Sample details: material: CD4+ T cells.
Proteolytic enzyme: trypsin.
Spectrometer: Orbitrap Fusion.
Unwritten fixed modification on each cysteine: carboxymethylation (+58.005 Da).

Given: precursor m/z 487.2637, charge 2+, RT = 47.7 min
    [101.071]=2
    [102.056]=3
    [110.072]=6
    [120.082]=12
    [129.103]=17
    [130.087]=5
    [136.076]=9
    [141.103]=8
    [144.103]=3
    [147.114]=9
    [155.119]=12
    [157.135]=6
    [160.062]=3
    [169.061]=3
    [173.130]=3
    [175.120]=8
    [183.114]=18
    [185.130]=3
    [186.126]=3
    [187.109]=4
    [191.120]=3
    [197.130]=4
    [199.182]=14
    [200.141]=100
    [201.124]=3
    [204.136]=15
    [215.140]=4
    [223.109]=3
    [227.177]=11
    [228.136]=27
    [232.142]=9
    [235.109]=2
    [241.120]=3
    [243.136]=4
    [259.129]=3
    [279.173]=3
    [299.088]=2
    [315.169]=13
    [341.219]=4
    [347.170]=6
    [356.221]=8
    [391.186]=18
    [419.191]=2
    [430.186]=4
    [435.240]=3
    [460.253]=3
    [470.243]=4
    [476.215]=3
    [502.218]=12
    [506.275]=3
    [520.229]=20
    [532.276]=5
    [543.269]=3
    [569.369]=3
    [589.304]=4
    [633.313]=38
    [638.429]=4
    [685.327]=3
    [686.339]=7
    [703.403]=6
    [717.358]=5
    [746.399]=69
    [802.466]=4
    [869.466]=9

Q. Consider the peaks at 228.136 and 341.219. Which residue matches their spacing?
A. The spacing of 113.083 matches leucine or isoleucine (L/I), whose residue mass is 113.084.

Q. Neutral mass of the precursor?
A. 972.513 Da, where the mass equals 2 times (m/z − 1.00728).

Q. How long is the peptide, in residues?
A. Length: 8 residues.

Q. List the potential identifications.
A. NLIIEDEK - almost certain

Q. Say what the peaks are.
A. 200.141 a2+, 746.399 y6+, 633.313 y5+, 228.136 b2+, 520.229 y4+, 391.186 y3+, 129.103 y1-H2O+, 199.182 int LI-CO, 502.218 y4-H2O+, 227.177 int LI, 147.114 y1+, 356.221 int IIE, 130.087 y1-NH3+, 341.219 b3+, 243.136 int IE, 215.140 int IE-CO, 102.056 Imm-E, 259.129 y2-NH3+

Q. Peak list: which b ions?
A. b2 and b3.

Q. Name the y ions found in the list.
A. y1, y3, y4, y5 and y6.